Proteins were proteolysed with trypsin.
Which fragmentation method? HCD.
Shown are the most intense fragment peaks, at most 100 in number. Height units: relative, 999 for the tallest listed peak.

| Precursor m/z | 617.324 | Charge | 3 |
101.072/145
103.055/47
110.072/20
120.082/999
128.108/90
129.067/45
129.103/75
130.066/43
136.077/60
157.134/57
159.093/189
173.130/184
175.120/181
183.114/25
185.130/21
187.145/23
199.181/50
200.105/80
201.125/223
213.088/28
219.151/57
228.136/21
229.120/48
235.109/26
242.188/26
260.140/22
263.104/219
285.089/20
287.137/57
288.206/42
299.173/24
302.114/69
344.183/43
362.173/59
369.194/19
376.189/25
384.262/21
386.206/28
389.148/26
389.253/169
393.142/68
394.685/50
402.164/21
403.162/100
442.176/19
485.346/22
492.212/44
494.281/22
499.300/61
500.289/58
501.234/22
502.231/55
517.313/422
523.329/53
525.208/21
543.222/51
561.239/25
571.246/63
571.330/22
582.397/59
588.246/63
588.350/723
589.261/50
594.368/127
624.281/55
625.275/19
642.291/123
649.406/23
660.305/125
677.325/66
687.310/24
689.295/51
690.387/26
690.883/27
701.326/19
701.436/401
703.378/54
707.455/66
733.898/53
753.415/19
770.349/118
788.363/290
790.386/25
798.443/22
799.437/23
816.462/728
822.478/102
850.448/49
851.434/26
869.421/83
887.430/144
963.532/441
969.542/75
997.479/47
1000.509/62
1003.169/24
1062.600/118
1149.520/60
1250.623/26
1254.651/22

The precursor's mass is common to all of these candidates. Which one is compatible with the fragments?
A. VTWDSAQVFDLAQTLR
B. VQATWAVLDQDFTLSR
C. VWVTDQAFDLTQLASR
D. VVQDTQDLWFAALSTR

A fits best. Counting the matched b and y ions gives 16 for A, 3 for B, 1 for C and 1 for D.

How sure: 0.99
Peak assignments: 101.072 -> imm Q | 120.082 -> imm F | 157.134 -> internal LA-CO | 159.093 -> imm W | 173.130 -> a2 | 175.120 -> y1 | 183.114 -> b2-H2O | 185.130 -> internal LA | 200.105 -> internal AQ | 201.125 -> b2 | 228.136 -> internal QV | 229.120 -> internal DL | 235.109 -> internal FD-CO | 263.104 -> internal FD | 287.137 -> internal SAQ | 288.206 -> y2 | 299.173 -> internal AQV | 302.114 -> internal WD | 362.173 -> internal VFD | 369.194 -> b3-H2O | 376.189 -> internal FDL | 386.206 -> internal SAQV | 389.148 -> internal WDS | 389.253 -> y3 | 402.164 -> internal DSAQ | 403.162 -> internal TWD | 499.300 -> y4-H2O | 500.289 -> y4-NH3 | 502.231 -> b4 | 517.313 -> y4 | 588.350 -> y5 | 589.261 -> b5 | 642.291 -> b6-H2O | 660.305 -> b6 | 701.436 -> y6 | 770.349 -> b7-H2O | 788.363 -> b7 | 799.437 -> y7-NH3 | 816.462 -> y7 | 869.421 -> b8-H2O | 887.430 -> b8 | 963.532 -> y8 | 1062.600 -> y9 | 1149.520 -> b10